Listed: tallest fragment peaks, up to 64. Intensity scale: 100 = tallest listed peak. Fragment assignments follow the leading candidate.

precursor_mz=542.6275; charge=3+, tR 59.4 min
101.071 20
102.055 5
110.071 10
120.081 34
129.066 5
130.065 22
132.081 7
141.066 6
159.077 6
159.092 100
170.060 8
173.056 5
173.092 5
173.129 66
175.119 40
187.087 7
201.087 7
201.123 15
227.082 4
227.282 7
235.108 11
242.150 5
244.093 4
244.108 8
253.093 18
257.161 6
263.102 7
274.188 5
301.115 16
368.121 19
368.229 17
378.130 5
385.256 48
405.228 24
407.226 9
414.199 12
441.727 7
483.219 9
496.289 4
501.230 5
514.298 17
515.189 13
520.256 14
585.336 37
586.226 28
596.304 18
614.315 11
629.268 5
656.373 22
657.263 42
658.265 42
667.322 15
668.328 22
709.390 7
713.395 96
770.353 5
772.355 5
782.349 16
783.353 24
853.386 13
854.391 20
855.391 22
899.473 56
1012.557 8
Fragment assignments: y1 175.12; y3 385.26; y4 514.30; y5 585.34; y6 656.37; y7 713.40; y8 899.47; y9 1012.56; b2 201.12; b5 501.23; b6 614.32; y3-NH3 368.23; y4-H2O 496.29; y8-NH3 2+ 441.73; b5-H2O 483.22; b6-H2O 596.30; b7-H2O 709.39; a2 173.13; int(GA) 129.07; int(GD) 173.06; int(AE-CO) 173.09; int(AE) 201.09; int(QL) 242.15; int(DQ) 244.09; int(WG) 244.11; int(GDQ) 301.12; int(GDQL) 414.20; Q immonium 101.07; E immonium 102.06; W immonium 159.09
Leading candidate: TVGDQLLWGAAEPLR
How sure: 0.99
Modifications: none; Chemical formula: C73H116N20O22; Theoretical neutral mass: 1624.8573 Da; Precursor error: +2.1 ppm; Matched intensity: 57%; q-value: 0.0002; Observed mass: 1624.861 Da; Specificity: one end was not made by the enzyme; Order taken from the database: T1-V2, G3-Q5, P13-L14

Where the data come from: Proteins were subjected to digestion with trypsin. Precursors were fragmented using HCD.